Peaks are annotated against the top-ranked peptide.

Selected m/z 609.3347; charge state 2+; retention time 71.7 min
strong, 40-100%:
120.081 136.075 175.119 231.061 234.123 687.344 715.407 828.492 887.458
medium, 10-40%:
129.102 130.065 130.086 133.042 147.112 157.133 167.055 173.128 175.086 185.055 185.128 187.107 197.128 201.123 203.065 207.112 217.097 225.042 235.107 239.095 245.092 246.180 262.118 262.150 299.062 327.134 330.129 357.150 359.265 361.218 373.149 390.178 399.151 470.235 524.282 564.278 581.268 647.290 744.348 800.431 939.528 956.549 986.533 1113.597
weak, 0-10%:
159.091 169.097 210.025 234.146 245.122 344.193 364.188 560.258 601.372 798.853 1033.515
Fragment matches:
234.123 a(2)
120.081 F immonium
828.492 y(7)
715.407 y(6)
956.549 y(8)
147.112 y(1)
390.178 b(3)
262.118 b(2)
130.086 y(1)-NH3
939.528 y(8)-NH3
129.102 y(1)-H2O
470.235 int. QINN
373.149 b(3)-NH3
246.180 y(2)
359.265 y(3)
357.150 int. NNQ
245.092 b(2)-NH3
601.372 y(5)
Assignment: NFQINNQIVK
Chance of being right: 99%
PTMs: none | Error: -1.3 ppm | Matched intensity: 35% | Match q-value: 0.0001 | Organism: Homo sapiens | Neutral mass: 1216.655 Da | Order taken from the database: N1-F2, N6-Q7
Probably co-isolated: DDVSIYYVSR/2 at m/z 608.79, with y(1) 175.119, b(2) 231.061, y(2) 262.150, b(3) 330.129, y(3) 361.218, y(4) 524.282, y(5) 687.344, y(6) 800.431, y(7) 887.458, y(8) 986.533

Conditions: The sample was obtained from Homo sapiens. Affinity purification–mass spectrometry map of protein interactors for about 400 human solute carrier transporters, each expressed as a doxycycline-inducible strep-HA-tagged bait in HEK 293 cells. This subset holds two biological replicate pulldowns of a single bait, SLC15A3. Recorded for this sample: strain: HEK 293 Jump In T-REx; material: cells; genotype: overexpression of strep-HA-tagged SLC15A3; treatment: doxycycline induction; dose: 1 µg/mL doxycycline; time: 24 h induction; medium: high-glucose DMEM with 10% FBS; extract: StrepTactin affinity purification. The protease here was trypsin. The instrument was Q Exactive, and the fragmentation method was HCD.